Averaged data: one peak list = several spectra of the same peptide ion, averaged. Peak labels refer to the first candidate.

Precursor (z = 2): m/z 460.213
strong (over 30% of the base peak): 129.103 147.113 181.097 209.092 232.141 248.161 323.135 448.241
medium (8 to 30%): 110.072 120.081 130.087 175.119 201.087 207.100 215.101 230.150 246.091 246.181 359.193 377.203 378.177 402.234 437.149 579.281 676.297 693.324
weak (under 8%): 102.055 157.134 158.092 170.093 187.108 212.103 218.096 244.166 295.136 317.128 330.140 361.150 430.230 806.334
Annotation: y(1) +K (147.113), y(2) +T (248.161), y(3) +E (377.203), y(4) +A (448.241), y(5) +M (579.281), y(6) +N (693.324), y(1)-H2O (129.103), y(1)-NH3 (130.087), y(2)-H2O (230.150), y(3)-H2O (359.193), y(4)-H2O (430.230), y(6)-NH3 (676.297), b(2)-H2O (209.092), b(3)-H2O (323.135), a(1) (102.055), AE internal (201.087), PN internal (212.103), NM-CO internal (218.096), NM internal (246.091), NMA internal (317.128)
Top candidate: EPNMAETK, probability 0.99
Modified residues: none | Chemical formula: C37H62N10O15S | Monoisotopic mass: 918.4117 Da | Share of listed intensity explained: 66% | Stretches of unproven order: E1-P2

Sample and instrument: The sample under study is from Escherichia coli. The peptide ions were fragmented by HCD.